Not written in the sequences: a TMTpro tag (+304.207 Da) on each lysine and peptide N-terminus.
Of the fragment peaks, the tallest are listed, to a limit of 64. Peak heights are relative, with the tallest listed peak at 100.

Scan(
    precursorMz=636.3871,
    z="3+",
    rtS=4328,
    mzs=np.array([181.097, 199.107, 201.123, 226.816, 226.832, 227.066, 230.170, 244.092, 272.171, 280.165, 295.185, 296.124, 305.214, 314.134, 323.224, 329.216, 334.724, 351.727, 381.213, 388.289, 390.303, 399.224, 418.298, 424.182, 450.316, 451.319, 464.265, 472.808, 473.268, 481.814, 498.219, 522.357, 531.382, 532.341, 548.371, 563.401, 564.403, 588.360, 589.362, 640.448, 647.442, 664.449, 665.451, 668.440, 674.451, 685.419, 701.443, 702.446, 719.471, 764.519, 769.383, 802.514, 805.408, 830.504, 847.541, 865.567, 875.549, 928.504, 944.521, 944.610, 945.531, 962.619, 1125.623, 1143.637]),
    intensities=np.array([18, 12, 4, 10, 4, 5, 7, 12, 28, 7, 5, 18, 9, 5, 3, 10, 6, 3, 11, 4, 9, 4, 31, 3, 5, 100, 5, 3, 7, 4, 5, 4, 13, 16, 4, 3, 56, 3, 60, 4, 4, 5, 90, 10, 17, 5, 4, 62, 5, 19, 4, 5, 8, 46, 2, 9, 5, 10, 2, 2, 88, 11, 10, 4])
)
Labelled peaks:
ion	m/z
y(1)	451.32
y(2)	564.40
y(3)	665.45
y(4)	764.52
y(5)	865.57
y(6)	962.62
y(6)^2	481.81
b(1)	418.30
b(2)	532.34
b(3)	589.36
b(4)	702.45
b(5)	830.50
b(6)	945.53
b(8)	1143.64
y(3)-H2O	647.44
y(6)-H2O	944.61
y(6)-H2O^2	472.81
b(4)-NH3	685.42
b(6)-NH3	928.50
b(8)-H2O	1125.62
a(1)	390.30
a(4)	674.45
a(5)	802.51
int PT-H2O	181.10
int PT	199.11
int TV	201.12
int QD	244.09
int DPT-H2O	296.12
int DPT	314.13
int PTVT	399.22
cleaved tag	305.21
Top candidate: INGLQDPTVTLK, 99%
Modifications: only the fixed ones
Formula: C73[13C]14H149N17[15N]4O25
Theoretical neutral mass: 1906.1385 Da
Error: +0.5 ppm
Explained intensity: 78%
Bond coverage: 11 of 11
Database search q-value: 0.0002

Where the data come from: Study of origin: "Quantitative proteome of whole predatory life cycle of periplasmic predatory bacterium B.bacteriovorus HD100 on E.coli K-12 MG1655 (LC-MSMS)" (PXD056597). The sample was taken from Bdellovibrio bacteriovorus HD100. Recorded for this sample: strain: HD100 and K-12 MG1655; material: cell pellet; genotype: wild type; medium: Ca/HEPES buffer. Proteolysis: trypsin. Tandem mass spectra were obtained on Orbitrap Fusion Lumos.